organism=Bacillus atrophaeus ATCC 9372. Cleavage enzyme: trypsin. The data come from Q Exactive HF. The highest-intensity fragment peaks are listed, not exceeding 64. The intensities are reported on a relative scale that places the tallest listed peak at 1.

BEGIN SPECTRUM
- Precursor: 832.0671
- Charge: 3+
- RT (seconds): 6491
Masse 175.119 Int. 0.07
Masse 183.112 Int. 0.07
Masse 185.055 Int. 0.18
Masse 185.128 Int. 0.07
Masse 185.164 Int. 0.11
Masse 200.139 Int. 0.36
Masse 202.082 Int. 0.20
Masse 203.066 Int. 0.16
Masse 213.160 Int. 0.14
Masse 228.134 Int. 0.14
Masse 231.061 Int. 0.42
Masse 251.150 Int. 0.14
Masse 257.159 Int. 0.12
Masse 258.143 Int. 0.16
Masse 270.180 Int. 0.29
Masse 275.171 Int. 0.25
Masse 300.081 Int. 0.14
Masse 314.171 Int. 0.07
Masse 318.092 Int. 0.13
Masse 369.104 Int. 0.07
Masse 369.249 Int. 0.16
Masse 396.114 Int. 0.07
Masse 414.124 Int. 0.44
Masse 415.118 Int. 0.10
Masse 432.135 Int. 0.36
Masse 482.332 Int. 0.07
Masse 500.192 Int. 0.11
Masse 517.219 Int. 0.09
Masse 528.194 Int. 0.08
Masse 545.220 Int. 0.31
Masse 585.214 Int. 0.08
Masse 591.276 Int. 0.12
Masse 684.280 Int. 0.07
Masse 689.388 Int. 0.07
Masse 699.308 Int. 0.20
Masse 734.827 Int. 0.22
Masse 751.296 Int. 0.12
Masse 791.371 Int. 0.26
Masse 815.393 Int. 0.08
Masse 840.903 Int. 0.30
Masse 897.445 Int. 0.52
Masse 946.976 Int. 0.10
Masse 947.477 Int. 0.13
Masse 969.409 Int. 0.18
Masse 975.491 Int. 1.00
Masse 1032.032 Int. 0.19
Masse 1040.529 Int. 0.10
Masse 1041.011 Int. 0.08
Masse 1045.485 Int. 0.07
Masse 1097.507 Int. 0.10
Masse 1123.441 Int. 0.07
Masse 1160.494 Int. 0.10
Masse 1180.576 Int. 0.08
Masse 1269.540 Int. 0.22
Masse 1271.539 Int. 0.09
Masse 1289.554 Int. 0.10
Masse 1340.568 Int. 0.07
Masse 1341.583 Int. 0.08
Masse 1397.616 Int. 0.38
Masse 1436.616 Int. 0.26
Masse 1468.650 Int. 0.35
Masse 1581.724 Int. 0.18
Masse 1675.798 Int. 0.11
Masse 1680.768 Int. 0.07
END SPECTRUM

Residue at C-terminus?
Lysine, K.

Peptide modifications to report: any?
Yes, the peptide carries carbamidomethylation on C19.

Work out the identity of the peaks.
275.171,y2
591.276,y6
751.296,y7
969.409,y9
1097.507,y10
1269.540,y12
1397.616,y14
699.308,y14²⁺
1468.650,y15
734.827,y15²⁺
1581.724,y16
791.371,y16²⁺
840.903,y17²⁺
897.445,y18²⁺
946.976,y19²⁺
975.491,y20²⁺
1032.032,y21²⁺
231.061,b2
318.092,b3
432.135,b4
545.220,b5
257.159,y2-H2O
258.143,y2-NH3
300.081,b3-H2O
414.124,b4-H2O
528.194,b5-NH3
585.214,b6-NH3
684.280,b7-NH3
203.066,a2
185.128,LA internal
185.164,VI-CO internal
200.139,KA internal
202.082,SN internal
213.160,VI internal
228.134,NI internal
270.180,IGV internal
369.249,GVIV internal
947.477,y19²⁺ isotope

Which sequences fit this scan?
DDSNIGVIVLAGAGDKAFC(cam)SGGDQK, probability 0.99

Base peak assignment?
That's y20²⁺ at m/z 975.491, in other words the last 20 residues (GVIVLAGAGDKAFCSGGDQK), charge 2+.

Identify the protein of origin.
1,4-dihydroxy-2-naphthoyl-CoA synthase (menB, A0ABN3ZE98), residues 53 to 77.

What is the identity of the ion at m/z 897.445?
m/z 897.445: y18²⁺, the last 18 residues (IVLAGAGDKAFCSGGDQK), charge 2+.

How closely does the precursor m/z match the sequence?
The expected m/z is 832.0675, making the error -0.4 ppm.